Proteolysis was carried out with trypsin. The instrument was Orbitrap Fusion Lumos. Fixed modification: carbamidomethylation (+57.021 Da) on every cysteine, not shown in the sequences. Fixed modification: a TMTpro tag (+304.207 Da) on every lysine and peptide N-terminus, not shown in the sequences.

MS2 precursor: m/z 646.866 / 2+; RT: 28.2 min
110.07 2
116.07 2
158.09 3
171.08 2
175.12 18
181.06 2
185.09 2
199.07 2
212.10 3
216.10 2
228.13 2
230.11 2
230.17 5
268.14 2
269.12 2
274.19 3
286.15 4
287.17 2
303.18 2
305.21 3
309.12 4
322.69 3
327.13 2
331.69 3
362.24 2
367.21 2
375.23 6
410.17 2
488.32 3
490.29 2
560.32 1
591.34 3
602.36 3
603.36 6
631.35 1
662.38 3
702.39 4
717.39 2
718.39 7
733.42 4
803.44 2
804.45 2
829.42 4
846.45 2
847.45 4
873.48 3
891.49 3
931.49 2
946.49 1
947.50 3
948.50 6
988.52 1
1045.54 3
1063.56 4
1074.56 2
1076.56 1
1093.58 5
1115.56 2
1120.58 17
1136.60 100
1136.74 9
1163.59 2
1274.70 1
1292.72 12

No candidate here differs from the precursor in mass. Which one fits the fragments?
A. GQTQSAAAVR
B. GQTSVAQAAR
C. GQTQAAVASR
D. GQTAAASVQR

Option D, GQTAAASVQR. The b and y ions that match come to 9 for A, 7 for B, 7 for C and 14 for D.

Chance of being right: 99%
Ion assignments: 158.09 -> y1-NH3, 175.12 -> y1, 286.15 -> y2-NH3, 303.18 -> y2, 305.21 -> intact tag, 362.24 -> b1, 490.29 -> b2, 560.32 -> y5, 591.34 -> b3, 631.35 -> y6, 662.38 -> b4, 702.39 -> y7, 733.42 -> b5, 803.44 -> y8, 804.45 -> b6, 873.48 -> b7-H2O, 891.49 -> b7, 931.49 -> y9, 1292.72 -> precursor